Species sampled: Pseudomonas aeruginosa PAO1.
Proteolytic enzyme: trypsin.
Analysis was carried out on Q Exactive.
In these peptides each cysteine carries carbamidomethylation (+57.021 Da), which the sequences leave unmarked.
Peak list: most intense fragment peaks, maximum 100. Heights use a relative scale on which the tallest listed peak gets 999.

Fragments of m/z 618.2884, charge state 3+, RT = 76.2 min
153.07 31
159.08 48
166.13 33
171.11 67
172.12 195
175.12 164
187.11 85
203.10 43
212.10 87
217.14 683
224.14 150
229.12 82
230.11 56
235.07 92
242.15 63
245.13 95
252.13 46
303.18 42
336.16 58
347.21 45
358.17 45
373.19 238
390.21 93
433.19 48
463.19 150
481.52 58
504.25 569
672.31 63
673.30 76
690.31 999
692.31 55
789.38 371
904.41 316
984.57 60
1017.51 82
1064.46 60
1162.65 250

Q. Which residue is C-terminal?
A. Arginine [R].

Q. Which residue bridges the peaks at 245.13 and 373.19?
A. Spacing 128.06 -> glutamine (Q), residue mass 128.06.

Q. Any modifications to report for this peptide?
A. Yes. The peptide carries the following: oxidation on M7.

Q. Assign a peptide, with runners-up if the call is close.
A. MIQTQSM[Oxidation]LDVADNSGAR
Assignment confidence: 98%
Close rivals: none

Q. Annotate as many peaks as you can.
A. 175.12 -> y1, 303.18 -> y3, 390.21 -> y4, 504.25 -> y5, 690.31 -> y7, 789.38 -> y8, 904.41 -> y9, 1017.51 -> y10, 245.13 -> b2, 373.19 -> b3, 1064.46 -> b9, 673.30 -> y7-NH3, 672.31 -> b6-NH3, 217.14 -> a2, 171.11 -> internal VA, 212.10 -> internal QT-H2O, 229.12 -> internal LD, 230.11 -> internal QT, 235.07 -> internal SM[Oxidation], 242.15 -> internal IQ, 358.17 -> internal QTQ

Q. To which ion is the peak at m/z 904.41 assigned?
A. The peak at m/z 904.41 is assigned to y9, which represents the last 9 residues (DVADNSGAR), charge 1+.

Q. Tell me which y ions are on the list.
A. y1, y3, y4, y5, y7, y8, y9 and y10.

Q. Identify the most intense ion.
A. It is y7 at m/z 690.31: the last 7 residues (ADNSGAR), charge 1+.